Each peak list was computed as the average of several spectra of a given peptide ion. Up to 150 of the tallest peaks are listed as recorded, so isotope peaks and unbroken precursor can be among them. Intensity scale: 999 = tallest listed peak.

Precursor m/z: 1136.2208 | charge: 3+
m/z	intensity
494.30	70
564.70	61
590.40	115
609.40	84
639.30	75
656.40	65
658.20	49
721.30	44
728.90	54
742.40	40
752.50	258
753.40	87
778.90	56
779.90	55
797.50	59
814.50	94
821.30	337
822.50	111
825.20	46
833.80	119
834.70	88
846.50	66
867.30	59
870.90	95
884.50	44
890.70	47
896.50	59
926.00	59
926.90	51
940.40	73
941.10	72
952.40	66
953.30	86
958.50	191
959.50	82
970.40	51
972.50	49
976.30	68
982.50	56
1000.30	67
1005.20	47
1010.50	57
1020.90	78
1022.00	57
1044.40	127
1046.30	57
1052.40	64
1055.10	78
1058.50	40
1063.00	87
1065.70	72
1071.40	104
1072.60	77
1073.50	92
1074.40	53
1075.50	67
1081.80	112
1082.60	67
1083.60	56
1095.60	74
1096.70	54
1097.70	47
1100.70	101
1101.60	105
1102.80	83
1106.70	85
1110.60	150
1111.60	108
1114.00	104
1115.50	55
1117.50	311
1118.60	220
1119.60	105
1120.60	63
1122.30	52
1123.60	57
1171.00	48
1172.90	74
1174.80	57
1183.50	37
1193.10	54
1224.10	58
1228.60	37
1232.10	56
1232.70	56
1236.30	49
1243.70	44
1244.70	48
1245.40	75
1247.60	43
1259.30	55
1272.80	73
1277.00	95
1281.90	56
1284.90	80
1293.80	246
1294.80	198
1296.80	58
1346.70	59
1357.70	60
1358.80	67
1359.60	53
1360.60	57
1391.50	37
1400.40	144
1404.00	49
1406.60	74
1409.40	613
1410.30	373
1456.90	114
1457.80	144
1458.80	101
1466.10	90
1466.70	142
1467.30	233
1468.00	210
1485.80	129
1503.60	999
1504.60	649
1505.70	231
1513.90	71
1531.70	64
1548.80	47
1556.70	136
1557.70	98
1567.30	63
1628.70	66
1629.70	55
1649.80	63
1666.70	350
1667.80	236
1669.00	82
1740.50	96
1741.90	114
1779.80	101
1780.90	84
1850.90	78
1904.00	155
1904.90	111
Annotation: y4 (494.30) | b5 (590.40) | y5 (609.40) | y13^2 (752.50) | b15^2 (814.50) | y7 (821.30) | y14^2 (833.80) | b16^2 (870.90) | y16^2 (926.00) | y8-18 (940.40) | b17^2 (952.40) | y8 (958.50) | y8 M+1 (959.50) | y9 (1071.40) | y9 M+1 (1072.60) | b9 (1073.50) | b9 M+1 (1074.40) | y10-18 (1110.60) | y10-18 M+1 (1111.60) | b11 (1245.40) | b23^2 (1293.80) | y24^2 (1360.60) | y12 (1406.60) | y25^2 (1409.40) | y26^2 (1466.70) | y13 (1503.60) | y13 M+1 (1504.60) | b14 (1556.70) | b14 M+1 (1557.70) | y14 (1666.70) | y14 M+1 (1667.80) | y15 (1779.80) | y15 M+1 (1780.90) | y16 (1850.90) | b17 (1904.00) | b17 M+1 (1904.90)
Candidate: FQAKDPEEQGDIVVALYPYDGIHPDDLSFK
Match confidence: 99%
Mods: none
Theoretical neutral mass: 3405.6405 Da
Intensity explained: 44%
Bond coverage: 15 of 29
Species: Rattus norvegicus
Residues whose order the peaks leave open: F1-K4, E7-Q9, G10-D11, I12-V14, Y19-G21, P24-D25, L27-K30

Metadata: Organism of origin: Rattus norvegicus. Peptide fragmentation: CID. Fragment m/z values are accurate only to about 0.5.